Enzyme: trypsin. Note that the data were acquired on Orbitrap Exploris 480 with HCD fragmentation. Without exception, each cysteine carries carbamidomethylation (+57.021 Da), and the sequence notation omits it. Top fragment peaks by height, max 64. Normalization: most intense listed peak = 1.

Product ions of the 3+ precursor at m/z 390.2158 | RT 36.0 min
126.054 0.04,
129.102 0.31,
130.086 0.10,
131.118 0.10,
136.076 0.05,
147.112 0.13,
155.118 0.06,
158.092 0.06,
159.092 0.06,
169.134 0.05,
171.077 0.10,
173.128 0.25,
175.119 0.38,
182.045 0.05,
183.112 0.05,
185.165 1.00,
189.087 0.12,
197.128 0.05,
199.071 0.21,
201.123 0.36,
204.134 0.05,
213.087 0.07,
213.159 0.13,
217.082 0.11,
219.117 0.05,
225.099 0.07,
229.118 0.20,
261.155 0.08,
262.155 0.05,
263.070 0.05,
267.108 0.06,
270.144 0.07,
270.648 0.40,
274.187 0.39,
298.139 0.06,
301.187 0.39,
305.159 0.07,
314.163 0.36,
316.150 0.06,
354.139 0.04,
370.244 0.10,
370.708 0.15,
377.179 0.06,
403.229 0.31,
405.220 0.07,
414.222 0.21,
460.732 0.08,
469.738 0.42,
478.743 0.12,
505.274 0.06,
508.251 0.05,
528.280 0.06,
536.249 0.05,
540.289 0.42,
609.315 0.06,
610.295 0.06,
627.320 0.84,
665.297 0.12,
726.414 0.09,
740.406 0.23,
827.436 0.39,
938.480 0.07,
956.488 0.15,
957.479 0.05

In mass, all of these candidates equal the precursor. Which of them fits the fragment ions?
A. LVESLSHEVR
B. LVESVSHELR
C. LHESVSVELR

A. Matched b and y ions per candidate: 15 for A, 9 for B and 2 for C.

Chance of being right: 0.99
Peak labels: y1-NH3+ at 158.09, int(SL-CO) at 173.13, y1+ at 175.12, int(SL-H2O) at 183.11, a2+ at 185.17, int(ES-CO) at 189.09, int(ES-H2O) at 199.07, int(SL) at 201.12, b2+ at 213.16, int(ES) at 217.08, int(SH) at 225.10, int(VE) at 229.12, int(HE) at 267.11, y4++ at 270.65, y2+ at 274.19, int(VES-H2O) at 298.14, y5-H2O++ at 305.16, y5++ at 314.16, int(VES) at 316.15, int(SHE) at 354.14, y6++ at 370.71, y3+ at 403.23, y7-H2O++ at 405.22, y7++ at 414.22, y8-H2O++ at 469.74, y8++ at 478.74, y9++ at 528.28, y4+ at 540.29, y5-H2O+ at 609.32, y5-NH3+ at 610.30, y5+ at 627.32, y6+ at 740.41, y7+ at 827.44, y8+ at 956.49